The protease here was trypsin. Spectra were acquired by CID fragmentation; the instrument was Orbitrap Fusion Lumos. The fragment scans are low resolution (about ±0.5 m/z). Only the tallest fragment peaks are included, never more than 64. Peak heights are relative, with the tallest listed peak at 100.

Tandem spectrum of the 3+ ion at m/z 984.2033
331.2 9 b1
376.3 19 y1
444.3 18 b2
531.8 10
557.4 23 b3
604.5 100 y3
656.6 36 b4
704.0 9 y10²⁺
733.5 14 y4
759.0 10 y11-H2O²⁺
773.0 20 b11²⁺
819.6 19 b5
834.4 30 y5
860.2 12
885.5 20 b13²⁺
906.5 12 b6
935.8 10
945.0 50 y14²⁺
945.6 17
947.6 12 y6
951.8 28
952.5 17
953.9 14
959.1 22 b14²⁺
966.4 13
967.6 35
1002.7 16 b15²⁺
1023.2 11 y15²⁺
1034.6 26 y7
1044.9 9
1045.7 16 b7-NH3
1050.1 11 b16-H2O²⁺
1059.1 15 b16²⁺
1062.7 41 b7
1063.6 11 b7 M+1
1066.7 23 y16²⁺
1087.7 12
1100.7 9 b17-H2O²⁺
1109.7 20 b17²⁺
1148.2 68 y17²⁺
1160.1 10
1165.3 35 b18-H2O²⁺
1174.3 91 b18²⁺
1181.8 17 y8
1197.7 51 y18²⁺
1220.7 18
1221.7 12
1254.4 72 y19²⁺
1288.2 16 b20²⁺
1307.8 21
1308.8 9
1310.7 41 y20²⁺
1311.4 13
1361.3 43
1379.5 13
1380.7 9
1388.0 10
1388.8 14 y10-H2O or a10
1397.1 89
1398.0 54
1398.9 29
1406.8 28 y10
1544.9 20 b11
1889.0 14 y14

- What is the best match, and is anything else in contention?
  (+229.16)-TILVYSRPPC(+57.02)QPQFSLTEPMK(+229.16)
ID confidence: 99%

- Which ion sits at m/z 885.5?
  mz=885.5; ion=b13²⁺; description=the first 13 residues (TILVYSRPPCQPQ), charge 2+

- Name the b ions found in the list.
  b1, b2, b3, b4, b5, b6, b7, b11, b13, b14, b15, b16, b17, b18 and b20.